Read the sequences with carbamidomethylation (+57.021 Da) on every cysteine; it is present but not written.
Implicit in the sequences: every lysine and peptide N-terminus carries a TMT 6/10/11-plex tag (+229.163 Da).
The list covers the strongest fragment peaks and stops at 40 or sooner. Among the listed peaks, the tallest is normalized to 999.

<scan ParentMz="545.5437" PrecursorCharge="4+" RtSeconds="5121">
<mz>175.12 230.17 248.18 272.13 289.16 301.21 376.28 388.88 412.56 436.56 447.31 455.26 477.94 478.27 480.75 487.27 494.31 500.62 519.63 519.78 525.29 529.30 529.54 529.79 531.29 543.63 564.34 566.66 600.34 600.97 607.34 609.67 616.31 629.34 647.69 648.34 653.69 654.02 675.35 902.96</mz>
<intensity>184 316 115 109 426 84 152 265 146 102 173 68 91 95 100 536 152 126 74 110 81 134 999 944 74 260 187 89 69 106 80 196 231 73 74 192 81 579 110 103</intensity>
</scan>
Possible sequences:
#1 AADESERGM[Oxidation]KVIENR	99%
Mods: oxidation on M9
Molecular formula: C84[13C]8H157N25[15N]2O31S
Calculated monoisotopic mass: 2178.1469 Da
Matched intensity: 50%
Bonds covered: 7 of 14
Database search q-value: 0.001
Neutral mass: 2178.146 Da
Stretches of unproven order: A2-D3, S5-M9, K10-V11, I12-E13
Labelled peaks: {"y1": 175.12, "tag ion": 230.17, "y2-NH3": 272.13, "y2": 289.16, "b1": 301.21, "b3": 487.27, "y6(2+)": 494.31, "p-CH4SO(4+)": 529.54, "p-CH4SO(4+) M+1": 529.79, "y4": 531.29, "b4": 616.31}

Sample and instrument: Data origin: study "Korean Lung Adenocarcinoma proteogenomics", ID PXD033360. organism=Homo sapiens. Cryo-pulverized tissue lysed in 8 M urea, reduced, alkylated, LysC/trypsin digested, TMT 10-plex labelled, high-pH reversed-phase fractionated (24 fractions), nanoLC C18 50 cm, 180 min gradient, Q Exactive DDA HCD. Protease used: trypsin. Recorded with HCD fragmentation (instrument: Q Exactive).